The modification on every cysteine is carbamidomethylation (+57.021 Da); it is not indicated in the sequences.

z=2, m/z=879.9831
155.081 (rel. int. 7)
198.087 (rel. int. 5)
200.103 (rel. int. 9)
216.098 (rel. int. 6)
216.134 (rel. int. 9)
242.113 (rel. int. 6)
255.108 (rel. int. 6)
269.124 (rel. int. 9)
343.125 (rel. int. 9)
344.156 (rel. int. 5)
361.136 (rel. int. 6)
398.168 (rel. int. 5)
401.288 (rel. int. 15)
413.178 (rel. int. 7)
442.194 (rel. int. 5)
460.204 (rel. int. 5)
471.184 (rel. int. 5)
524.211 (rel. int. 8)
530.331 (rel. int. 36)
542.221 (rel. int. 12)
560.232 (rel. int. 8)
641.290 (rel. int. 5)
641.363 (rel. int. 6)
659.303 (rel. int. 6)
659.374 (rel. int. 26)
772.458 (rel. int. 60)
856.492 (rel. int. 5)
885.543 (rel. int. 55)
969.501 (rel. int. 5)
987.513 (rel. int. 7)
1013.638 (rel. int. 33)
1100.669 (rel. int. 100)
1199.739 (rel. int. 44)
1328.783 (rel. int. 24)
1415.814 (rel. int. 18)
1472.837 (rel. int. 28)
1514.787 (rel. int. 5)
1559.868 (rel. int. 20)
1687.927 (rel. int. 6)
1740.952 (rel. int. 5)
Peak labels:
401.29  y3+ +RIL
530.33  y4+ +E
659.37  y5+ +E
772.46  y6+ +L
885.54  y7+ +I
1013.64  y8+ +K
1100.67  y9+ +S
1199.74  y10+ +V
1328.78  y11+ +E
1415.81  y12+ +S
1472.84  y13+ +G
1559.87  y14+ +S
1687.93  y16+ +GA
200.10  b3+ +AGA
344.16  b5+ +SG
560.23  b7+ +SE
659.30  b8+ +V
987.51  b11+ +SKI
1514.79  b15+
641.36  y5-H2O+
269.12  b4-H2O+
413.18  b6-H2O+
542.22  b7-H2O+
641.29  b8-H2O+
969.50  b11-H2O+
198.09  internal GAS-H2O
216.10  internal GAS
216.13  internal SK
361.14  internal SGSE
Shortlist:
1. AGASGSEVSKILEERIL, 99%
Molecular formula: C75H131N21O27 | Monoisotopic mass: 1757.9523 Da | Error: -0.4 ppm | Matched intensity: 90% | Bond coverage: 14 of 16 | Protein's organism: Caenorhabditis elegans | Observed mass: 1757.952 Da | Peptide ends: one end was not made by the enzyme | Order not fixed by the main ion series: G2-A3

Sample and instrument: The sample comes from Caenorhabditis elegans. Protein cleavage by chymotrypsin.